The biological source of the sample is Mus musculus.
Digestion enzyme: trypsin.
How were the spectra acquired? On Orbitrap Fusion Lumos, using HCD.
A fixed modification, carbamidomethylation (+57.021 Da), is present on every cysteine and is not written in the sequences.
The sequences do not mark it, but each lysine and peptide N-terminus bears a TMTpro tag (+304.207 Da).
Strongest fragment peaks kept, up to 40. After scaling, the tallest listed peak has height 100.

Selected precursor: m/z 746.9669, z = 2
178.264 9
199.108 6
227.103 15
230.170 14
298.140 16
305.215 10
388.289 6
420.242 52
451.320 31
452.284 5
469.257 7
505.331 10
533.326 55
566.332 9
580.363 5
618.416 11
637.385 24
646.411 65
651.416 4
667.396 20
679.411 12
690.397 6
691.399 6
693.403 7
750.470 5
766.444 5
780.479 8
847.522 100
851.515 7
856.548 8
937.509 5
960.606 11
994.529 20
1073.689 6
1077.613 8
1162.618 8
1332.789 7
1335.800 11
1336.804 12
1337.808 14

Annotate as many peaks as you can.
tag ion (305.22), b1+ (420.24), y1+ (451.32), a2+ (505.33), b2+ (533.33), y2+ (580.36), a3+ (618.42), y3+ (637.39), b3+ (646.41), y4+ (750.47), y5+ (847.52), b5+ (856.55), y6+ (960.61), y7+ (1073.69)

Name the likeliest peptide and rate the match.
DIIPLGEK
Certainty: very strong, 99%

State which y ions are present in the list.
y1, y2, y3, y4, y5, y6 and y7.

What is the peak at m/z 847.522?
m/z 847.522: y5+, the last 5 residues (PLGEK), charge 1+.

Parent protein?
Spectrin alpha chain, erythrocytic 1 (Spta1, P08032), residues 1229 to 1236.